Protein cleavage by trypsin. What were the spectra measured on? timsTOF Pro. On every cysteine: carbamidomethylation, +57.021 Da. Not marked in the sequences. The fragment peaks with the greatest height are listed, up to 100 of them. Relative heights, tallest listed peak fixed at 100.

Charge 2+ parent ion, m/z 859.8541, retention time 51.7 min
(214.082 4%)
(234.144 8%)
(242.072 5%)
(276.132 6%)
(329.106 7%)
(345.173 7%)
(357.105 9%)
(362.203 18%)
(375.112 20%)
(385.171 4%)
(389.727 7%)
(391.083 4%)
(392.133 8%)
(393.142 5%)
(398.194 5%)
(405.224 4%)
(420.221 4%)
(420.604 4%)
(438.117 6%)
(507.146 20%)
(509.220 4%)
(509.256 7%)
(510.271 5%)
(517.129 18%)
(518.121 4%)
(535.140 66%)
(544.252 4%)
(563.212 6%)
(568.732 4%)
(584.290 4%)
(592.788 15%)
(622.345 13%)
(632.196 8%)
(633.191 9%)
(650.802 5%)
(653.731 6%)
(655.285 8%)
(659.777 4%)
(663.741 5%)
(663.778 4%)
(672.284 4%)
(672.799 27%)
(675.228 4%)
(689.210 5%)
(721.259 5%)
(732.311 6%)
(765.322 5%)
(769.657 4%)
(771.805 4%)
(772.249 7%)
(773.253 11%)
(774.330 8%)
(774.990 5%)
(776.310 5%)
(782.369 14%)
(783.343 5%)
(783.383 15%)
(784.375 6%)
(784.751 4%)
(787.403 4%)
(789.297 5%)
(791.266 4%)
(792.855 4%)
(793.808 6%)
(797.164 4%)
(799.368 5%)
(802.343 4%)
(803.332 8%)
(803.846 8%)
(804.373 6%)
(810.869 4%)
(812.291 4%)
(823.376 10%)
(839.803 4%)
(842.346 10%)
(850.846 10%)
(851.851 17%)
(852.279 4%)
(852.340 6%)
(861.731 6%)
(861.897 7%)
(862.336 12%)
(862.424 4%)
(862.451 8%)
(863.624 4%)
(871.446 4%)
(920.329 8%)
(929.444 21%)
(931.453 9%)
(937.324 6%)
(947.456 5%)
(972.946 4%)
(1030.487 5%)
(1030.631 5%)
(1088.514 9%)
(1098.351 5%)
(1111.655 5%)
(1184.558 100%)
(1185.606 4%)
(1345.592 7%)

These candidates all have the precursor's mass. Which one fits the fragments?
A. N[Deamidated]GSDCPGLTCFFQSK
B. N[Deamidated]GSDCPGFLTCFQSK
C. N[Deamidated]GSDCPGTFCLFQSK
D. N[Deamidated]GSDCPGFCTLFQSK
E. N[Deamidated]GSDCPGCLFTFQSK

Result: C, N[Deamidated]GSDCPGTFCLFQSK. The matched b and y ions number 11 for A, 11 for B, 14 for C, 12 for D and 11 for E.

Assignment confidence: 98%
What each peak is:
  234.144 y2
  242.072 b3-H2O
  276.132 int(FQ)
  345.173 y3-NH3
  357.105 b4-H2O
  362.203 y3
  375.112 b4
  507.146 a5
  509.256 y4
  517.129 b5-H2O
  518.121 b5-NH3
  535.140 b5
  544.252 y9^2
  592.788 y10^2
  622.345 y5
  632.196 b6
  672.799 y11^2
  689.210 b7
  765.322 y13-NH3^2
  772.249 b8-H2O
  773.253 b8-NH3
  782.369 y6
  802.343 y14^2
  850.846 precursor-H2O^2
  929.444 y7
  937.324 b9
  1030.487 y8
  1184.558 y10